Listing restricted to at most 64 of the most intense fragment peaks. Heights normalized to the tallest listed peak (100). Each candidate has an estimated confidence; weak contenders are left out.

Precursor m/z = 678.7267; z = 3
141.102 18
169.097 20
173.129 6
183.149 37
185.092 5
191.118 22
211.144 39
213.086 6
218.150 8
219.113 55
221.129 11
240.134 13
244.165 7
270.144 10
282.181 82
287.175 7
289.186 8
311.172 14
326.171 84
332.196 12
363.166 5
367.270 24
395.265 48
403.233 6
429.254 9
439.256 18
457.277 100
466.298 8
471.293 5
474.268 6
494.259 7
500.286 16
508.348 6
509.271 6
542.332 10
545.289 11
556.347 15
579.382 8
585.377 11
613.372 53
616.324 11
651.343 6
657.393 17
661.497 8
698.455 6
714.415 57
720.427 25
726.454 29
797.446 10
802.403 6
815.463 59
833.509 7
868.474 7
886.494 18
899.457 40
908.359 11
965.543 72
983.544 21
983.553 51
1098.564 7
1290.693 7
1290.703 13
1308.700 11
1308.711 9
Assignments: internal PA-CO = 141.102, internal PA = 169.097, internal LP-CO = 183.149, internal DP-CO = 185.092, a2 = 191.118, internal LP = 211.144, internal DP = 213.086, y2 = 218.150, b2 = 219.113, internal PAA = 240.134, internal PAT = 270.144, internal ALP = 282.181, y3 = 289.186, internal PAAA = 311.172, internal PLD = 326.171, b3 = 332.196, internal ALPL = 395.265, b4 = 429.254, internal LPLD = 439.256, y5 = 457.277, internal PLDPA = 494.259, b5 = 542.332, y6 = 556.347, a6 = 585.377, b6 = 613.372, y7 = 657.393, a7 = 698.455, y8 = 714.415, b7 = 726.454, y9-H2O = 797.446, y9 = 815.463, y10 = 886.494, y11-H2O = 965.543, y11 = 983.553, y14-H2O = 1290.703, y14 = 1308.711
Ranking:
1. FALPLALPLDPATGTVPAAAK, 0.99
Chemical formula: C96H156N22O26
Mass error: +1.1 ppm
Share of listed intensity explained: 78%
Cleavages seen: 15 of 20
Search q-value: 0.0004
Observed mass: 2033.158 Da

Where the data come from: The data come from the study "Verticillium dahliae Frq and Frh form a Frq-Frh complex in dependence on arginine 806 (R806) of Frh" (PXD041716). The specimen is from Verticillium dahliae JR2. The enzyme used for digestion was trypsin. Data acquired on Q Exactive HF. Note that fragments of known charge are reported as if singly charged.